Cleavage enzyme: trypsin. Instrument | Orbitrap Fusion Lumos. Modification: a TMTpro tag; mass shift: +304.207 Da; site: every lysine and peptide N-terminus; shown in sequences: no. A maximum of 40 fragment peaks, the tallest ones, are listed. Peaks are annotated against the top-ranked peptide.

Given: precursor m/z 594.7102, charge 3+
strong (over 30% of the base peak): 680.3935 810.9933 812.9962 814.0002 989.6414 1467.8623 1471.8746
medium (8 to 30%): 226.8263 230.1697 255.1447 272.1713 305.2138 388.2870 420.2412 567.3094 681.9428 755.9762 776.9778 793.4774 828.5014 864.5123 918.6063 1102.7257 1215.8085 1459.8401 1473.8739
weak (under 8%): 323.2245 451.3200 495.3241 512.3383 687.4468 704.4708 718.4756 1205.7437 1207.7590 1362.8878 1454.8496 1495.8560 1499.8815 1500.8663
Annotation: 272.1713 is y2; 704.4708 is y3; 918.6063 is y5; 989.6414 is y6; 495.3241 is y6++; 1102.7257 is y7; 1215.8085 is y8; 1362.8878 is y9; 681.9428 is y9++; 420.2412 is b1; 567.3094 is b2; 680.3935 is b3; 793.4774 is b4; 864.5123 is b5; 755.9762 is b8++; 255.1447 is y2-NH3; 687.4468 is y3-NH3; 718.4756 is int(ATLK); 305.2138 is intact tag
Ranked matches:
- DFLIATLKPR, probability 99%
Modifications: only the fixed ones
Elemental formula: C71[13C]14H142N16[15N]4O20
Calculated monoisotopic mass: 1781.1060 Da
Observed mass: 1781.109 Da